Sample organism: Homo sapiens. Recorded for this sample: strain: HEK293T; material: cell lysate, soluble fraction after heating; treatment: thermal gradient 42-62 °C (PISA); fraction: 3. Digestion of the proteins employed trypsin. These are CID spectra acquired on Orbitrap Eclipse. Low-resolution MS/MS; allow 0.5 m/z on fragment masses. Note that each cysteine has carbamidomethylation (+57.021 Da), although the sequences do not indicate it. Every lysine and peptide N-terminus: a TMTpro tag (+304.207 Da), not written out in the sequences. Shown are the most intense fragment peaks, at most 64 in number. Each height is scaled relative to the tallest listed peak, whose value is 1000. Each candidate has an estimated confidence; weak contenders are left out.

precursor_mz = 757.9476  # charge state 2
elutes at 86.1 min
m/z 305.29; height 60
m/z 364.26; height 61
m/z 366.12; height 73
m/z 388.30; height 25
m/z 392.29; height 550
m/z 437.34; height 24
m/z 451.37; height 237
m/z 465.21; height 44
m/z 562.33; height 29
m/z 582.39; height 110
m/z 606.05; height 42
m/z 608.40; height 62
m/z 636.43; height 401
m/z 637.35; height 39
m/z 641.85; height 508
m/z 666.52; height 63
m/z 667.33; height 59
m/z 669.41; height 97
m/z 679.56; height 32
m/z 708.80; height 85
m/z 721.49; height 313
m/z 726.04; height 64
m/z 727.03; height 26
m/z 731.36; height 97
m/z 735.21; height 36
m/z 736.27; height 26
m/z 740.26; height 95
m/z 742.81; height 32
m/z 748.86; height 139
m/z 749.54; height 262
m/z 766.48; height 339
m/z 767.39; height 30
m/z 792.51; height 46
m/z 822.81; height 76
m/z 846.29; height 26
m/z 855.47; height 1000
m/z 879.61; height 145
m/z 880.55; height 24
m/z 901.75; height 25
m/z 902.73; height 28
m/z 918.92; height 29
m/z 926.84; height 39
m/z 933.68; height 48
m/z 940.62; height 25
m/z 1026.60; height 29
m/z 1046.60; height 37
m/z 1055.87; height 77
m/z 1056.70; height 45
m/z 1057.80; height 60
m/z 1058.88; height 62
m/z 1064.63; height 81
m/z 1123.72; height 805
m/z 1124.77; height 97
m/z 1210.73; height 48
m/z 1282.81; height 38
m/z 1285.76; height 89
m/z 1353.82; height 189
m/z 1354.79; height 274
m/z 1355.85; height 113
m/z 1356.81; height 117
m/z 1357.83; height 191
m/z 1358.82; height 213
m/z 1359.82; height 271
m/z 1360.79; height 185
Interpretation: SPFLPSMK (high)
PTMs: only the fixed ones
Elemental formula: C58[13C]14H117N11[15N]4O17S
Calculated mass: 1513.8824 Da
Explained intensity: 43%
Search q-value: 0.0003
Protein: AT-rich interactive domain-containing protein 1B (ARID1B, Q8NFD5)
Order not fixed by the main ion series: none
Fragment annotation: 451.37 (y1 +K), 582.39 (y2 +M), 669.41 (y3 +S), 766.48 (y4 +P), 879.61 (y5 +L), 1026.60 (y6 +F), 1123.72 (y7 +P), 562.33 (y7^2), 392.29 (b1 +S), 636.43 (b3 +PF), 933.68 (b6 +LPS), 1064.63 (b7 +M), 1046.60 (b7-H2O), 364.26 (a1), 608.40 (a3), 721.49 (a4), 748.86 (precursor-H2O^2), 637.35 (b3 iso1), 767.39 (y4 iso1), 880.55 (y5 iso1), 1124.77 (y7 iso1)